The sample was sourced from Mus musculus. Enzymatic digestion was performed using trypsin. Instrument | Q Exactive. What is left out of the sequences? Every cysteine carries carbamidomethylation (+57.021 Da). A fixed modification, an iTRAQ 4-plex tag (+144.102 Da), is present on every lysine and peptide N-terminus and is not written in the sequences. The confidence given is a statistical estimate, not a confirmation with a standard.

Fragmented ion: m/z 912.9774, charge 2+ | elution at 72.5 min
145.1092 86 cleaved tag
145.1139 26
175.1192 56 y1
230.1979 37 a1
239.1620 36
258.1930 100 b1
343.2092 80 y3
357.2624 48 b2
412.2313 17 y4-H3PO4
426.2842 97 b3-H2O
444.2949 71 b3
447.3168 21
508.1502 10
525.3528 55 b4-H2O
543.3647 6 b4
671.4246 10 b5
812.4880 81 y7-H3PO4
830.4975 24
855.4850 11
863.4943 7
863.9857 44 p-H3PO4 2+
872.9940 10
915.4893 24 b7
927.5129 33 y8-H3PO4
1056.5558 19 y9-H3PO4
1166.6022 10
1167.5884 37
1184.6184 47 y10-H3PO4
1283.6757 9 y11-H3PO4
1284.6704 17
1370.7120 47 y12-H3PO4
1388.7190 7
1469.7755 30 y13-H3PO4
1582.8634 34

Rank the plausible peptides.
LVSVQEDAGKS[Phospho]PAR [firm]

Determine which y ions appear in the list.
y1 and y3.

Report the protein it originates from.
1-phosphatidylinositol 3-phosphate 5-kinase (Pikfyve, Q9Z1T6), residues 289 to 302.